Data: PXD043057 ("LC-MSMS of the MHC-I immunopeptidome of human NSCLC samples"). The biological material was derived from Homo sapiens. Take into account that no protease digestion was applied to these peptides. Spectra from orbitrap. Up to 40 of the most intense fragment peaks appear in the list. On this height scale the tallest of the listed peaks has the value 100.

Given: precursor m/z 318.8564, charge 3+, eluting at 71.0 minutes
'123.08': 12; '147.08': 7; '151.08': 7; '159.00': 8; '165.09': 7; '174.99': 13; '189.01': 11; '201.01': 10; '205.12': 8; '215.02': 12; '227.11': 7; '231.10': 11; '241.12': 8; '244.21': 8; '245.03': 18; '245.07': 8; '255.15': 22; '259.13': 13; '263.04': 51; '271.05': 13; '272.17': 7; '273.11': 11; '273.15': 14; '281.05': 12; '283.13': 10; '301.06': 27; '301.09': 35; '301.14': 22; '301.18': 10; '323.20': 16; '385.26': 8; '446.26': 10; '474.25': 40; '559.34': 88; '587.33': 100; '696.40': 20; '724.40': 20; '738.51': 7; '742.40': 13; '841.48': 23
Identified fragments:
255.15	y2+
559.34	a5+
587.33	b5+
841.48	y7+
Best candidate: LSRVMIHV
Est. probability: 0.90
Modified residues: none | Chemical formula: C42H75N13O10S | Calculated monoisotopic mass: 953.5481 Da | Matched intensity: 31% | Protein match: Induced myeloid leukemia cell differentiation protein Mcl-1 (MCL1, Q07820) | Precursor neutral mass: 953.547 Da | Order not shown by the fragments: S2-M5, H7-V8